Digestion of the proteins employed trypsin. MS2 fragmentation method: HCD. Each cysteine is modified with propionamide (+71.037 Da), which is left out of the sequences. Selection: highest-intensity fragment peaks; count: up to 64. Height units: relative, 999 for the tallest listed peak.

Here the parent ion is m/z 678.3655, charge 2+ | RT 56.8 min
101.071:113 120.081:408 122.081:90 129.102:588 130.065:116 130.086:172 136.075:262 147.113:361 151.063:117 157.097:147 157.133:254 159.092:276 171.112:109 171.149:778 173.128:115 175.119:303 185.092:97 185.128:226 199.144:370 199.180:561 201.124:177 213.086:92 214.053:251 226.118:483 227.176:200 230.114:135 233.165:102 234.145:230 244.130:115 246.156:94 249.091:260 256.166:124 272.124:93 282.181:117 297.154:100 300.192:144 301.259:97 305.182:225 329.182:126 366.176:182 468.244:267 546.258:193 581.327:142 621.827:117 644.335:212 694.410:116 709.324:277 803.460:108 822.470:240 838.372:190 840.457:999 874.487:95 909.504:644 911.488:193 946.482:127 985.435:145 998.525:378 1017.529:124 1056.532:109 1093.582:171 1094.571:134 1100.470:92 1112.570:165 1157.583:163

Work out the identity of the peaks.
- 147.113: y1
- 234.145: y2
- 305.182: y3
- 468.244: y4
- 581.327: y5
- 694.410: y6
- 822.470: y8
- 909.504: y9
- 1056.532: y10
- 1157.583: y11
- 199.144: b2
- 300.192: b3
- 129.102: y1-H2O
- 130.086: y1-NH3
- 1093.582: y11-CH4SO
- 282.181: b3-H2O
- 171.149: a2
- 329.182: SGAL internal
- 136.075: Y immonium

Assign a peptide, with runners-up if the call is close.
VVTM[Oxidation]SGALLYASK
Confidence: 99%

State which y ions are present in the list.
y1, y2, y3, y4, y5, y6, y8, y9, y10 and y11.